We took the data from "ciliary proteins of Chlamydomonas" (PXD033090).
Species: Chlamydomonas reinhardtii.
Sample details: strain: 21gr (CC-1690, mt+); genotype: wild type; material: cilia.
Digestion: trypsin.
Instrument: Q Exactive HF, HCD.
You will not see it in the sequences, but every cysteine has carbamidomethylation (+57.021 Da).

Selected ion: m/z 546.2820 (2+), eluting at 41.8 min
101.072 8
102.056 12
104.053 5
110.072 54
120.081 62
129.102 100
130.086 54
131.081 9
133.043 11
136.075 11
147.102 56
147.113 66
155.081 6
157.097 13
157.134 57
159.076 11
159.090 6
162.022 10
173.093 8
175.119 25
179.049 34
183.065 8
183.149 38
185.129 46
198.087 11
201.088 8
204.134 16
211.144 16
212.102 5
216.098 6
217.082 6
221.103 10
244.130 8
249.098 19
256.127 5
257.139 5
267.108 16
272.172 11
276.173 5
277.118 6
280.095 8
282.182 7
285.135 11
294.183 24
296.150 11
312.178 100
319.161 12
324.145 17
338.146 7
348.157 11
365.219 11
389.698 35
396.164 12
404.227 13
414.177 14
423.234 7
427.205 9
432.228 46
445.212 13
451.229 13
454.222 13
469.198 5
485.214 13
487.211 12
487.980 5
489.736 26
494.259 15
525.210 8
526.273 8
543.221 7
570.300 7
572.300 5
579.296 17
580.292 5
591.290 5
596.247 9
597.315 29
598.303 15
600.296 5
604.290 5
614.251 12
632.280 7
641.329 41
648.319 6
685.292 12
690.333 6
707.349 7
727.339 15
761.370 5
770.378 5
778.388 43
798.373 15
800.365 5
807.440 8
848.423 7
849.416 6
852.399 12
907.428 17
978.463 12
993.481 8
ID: LAEHFEAFK
Certainty: 0.99
Modifications: none
Formula: C52H74N12O14
Calculated mass: 1090.5447 Da
Source protein: Dynein axonemal heavy chain 7 (CHLRE_05g244250v5, A0A2K3DSC5)
Precursor neutral mass: 1090.549 Da
Order not fixed by the main ion series: none
Peak assignments: 147.113 = y1, 294.183 = y2, 365.219 = y3, 494.259 = y4, 641.329 = y5, 778.388 = y6, 389.698 = y6²⁺, 907.428 = y7, 454.222 = y7²⁺, 978.463 = y8, 489.736 = y8²⁺, 185.129 = b2, 451.229 = b4, 598.303 = b5, 727.339 = b6, 798.373 = b7, 129.102 = y1-H2O, 130.086 = y1-NH3, 276.173 = y2-H2O, 761.370 = y6-NH3, 445.212 = y7-H2O²⁺, 580.292 = b5-H2O, 157.134 = a2, 423.234 = a4, 570.300 = a5, 770.378 = a7, 338.146 = int. AEH, 348.157 = int. FEA, 396.164 = int. EHF-H2O, 414.177 = int. EHF, 485.214 = int. AEHF, 543.221 = int. EHFE, 102.056 = Imm-E, 110.072 = Imm-H, 120.081 = Imm-F